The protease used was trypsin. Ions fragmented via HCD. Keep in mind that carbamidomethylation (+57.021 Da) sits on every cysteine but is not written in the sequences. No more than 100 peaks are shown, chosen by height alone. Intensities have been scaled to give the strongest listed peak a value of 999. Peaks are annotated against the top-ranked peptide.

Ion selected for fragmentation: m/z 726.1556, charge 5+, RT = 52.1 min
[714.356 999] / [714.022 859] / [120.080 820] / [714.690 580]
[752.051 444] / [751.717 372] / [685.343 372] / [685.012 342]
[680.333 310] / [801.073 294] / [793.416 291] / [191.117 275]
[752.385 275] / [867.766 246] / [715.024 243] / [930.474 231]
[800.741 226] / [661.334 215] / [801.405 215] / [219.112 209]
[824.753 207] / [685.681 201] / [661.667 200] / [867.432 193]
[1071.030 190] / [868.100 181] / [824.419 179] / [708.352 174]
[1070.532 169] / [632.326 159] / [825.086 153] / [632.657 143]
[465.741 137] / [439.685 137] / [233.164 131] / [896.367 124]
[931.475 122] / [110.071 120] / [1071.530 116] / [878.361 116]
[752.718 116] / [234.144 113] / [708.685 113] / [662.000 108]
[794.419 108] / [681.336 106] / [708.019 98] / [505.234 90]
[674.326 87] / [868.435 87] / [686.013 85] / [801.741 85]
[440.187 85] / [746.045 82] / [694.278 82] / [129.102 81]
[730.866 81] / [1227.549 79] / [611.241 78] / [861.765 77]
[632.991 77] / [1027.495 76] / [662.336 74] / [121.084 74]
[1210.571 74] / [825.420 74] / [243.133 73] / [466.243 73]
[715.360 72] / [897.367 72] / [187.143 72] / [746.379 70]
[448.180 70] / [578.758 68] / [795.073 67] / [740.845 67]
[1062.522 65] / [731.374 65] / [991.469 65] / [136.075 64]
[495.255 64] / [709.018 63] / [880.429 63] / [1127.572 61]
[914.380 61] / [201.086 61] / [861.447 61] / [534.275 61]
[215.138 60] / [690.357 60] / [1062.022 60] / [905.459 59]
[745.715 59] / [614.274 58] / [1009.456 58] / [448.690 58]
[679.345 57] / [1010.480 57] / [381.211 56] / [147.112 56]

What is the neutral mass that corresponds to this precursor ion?
The m/z less the proton mass (1.00728), all multiplied by 5, is 3625.742 Da.

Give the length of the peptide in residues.
Peptide length = 35 residues.

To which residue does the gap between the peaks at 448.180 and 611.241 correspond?
The residue matching the gap of 163.061 is tyrosine (Y), residue mass 163.063.

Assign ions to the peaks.
147.112 [y1], 234.144 [y2], 381.211 [y3], 495.255 [y4], 680.333 [y6], 793.416 [y7], 930.474 [y8], 465.741 [y8^2], 534.275 [y9^2], 632.326 [y18^3], 661.334 [y19^3], 685.012 [y20^3], 1070.532 [y21^2], 714.022 [y21^3], 751.717 [y22^3], 800.741 [y23^3], 824.419 [y24^3], 867.432 [y25^3], 219.112 [b2], 448.180 [b5], 611.241 [b6], 914.380 [b9], 1227.549 [b12], 129.102 [y1-18], 740.845 [y14-17^2], 1062.022 [y21-17^2], 694.278 [b7-18], 896.367 [b9-18], 1009.456 [b10-18], 191.117 [a2], 187.143 [internal TI-28], 201.086 [internal EA], 215.138 [internal TI], 243.133 [internal IE], 110.071 [immonium H], 120.080 [immonium F], 136.075 [immonium Y], 121.084 [immonium F M+1], 466.243 [y8^2 M+1], 632.657 [y18^3 M+1], 632.991 [y18^3 M+2], 661.667 [y19^3 M+1], 662.000 [y19^3 M+2], 662.336 [y19^3 M+3], 681.336 [y6 M+1], 685.343 [y20^3 M+1], 685.681 [y20^3 M+2], 686.013 [y20^3 M+3], 714.356 [y21^3 M+1], 714.690 [y21^3 M+2], 715.024 [y21^3 M+3], 752.051 [y22^3 M+1], 752.385 [y22^3 M+2], 752.718 [y22^3 M+3], 794.419 [y7 M+1], 801.073 [y23^3 M+1], 801.405 [y23^3 M+2], 801.741 [y23^3 M+3], 824.753 [y24^3 M+1], 825.086 [y24^3 M+2], 825.420 [y24^3 M+3], 867.766 [y25^3 M+1], 868.100 [y25^3 M+2], 868.435 [y25^3 M+3], 897.367 [b9-18 M+1], 931.475 [y8 M+1], 1062.522 [y21-17^2 M+1], 1071.030 [y21^2 M+1], 1071.530 [y21^2 M+2]

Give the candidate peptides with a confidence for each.
FAGGDYTTTIEAFISASGRAIQGGTSHHLGQNFSK [99%]

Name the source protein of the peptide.
Bifunctional glutamate/proline--tRNA ligase (EPRS1, P07814), residues 1216 to 1250.

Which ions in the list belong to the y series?
y1, y2, y3, y4, y6, y7, y8, y9, y18, y19, y20, y21, y22, y23, y24 and y25.

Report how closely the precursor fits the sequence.
The deviation from the calculated m/z of 726.1583 is -3.7 ppm.